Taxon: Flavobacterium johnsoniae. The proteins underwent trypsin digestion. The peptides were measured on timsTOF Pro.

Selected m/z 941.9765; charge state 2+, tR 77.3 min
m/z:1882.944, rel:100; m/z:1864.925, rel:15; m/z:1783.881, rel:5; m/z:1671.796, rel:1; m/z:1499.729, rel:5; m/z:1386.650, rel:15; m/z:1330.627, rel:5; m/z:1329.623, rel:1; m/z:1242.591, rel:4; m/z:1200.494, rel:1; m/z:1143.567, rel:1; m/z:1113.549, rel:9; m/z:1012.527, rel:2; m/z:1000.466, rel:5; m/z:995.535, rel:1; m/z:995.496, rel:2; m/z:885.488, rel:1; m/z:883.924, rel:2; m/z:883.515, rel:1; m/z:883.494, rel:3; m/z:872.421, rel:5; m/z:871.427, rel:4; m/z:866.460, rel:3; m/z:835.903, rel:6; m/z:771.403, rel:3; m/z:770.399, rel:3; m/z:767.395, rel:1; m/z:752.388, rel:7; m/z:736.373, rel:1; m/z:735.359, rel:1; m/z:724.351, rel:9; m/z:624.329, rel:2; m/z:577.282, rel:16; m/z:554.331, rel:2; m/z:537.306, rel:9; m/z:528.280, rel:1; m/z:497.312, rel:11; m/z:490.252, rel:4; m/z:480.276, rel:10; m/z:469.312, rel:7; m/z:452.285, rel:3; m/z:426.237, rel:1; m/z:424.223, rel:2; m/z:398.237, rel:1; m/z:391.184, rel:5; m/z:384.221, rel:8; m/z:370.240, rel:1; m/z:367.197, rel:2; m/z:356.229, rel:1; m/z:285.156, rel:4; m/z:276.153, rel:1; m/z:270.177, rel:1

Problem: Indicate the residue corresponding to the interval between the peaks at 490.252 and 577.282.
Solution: The match is serine (S): gap 87.030, residue mass 87.032.

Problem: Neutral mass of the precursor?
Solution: It comes to 1881.938 Da, via (m/z − 1.00728) × 2.

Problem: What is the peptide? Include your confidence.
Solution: VIGNLGSEIEFFSVDEK
P(correct): 99%
Competing matches: none

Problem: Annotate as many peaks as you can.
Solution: 276.153 -> y_2; 391.184 -> y_3; 490.252 -> y_4; 577.282 -> y_5; 724.351 -> y_6; 871.427 -> y_7; 1000.466 -> y_8; 1113.549 -> y_9; 1242.591 -> y_10; 1329.623 -> y_11; 1386.650 -> y_12; 1499.729 -> y_13; 835.903 -> y_15²⁺; 1783.881 -> y_16; 270.177 -> b_3; 384.221 -> b_4; 497.312 -> b_5; 554.331 -> b_6; 770.399 -> b_8; 883.494 -> b_9; 1012.527 -> b_10; 883.924 -> y_16-NH3²⁺; 367.197 -> b_4-NH3; 480.276 -> b_5-NH3; 537.306 -> b_6-NH3; 624.329 -> b_7-NH3; 752.388 -> b_8-H2O; 866.460 -> b_9-NH3; 995.496 -> b_10-NH3; 356.229 -> a_4; 469.312 -> a_5; 1882.944 -> precursor; 285.156 -> IGN internal

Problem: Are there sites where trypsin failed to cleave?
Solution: None.

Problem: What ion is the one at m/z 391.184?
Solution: m/z 391.184, ion y_3, the last 3 residues (DEK), charge 1+.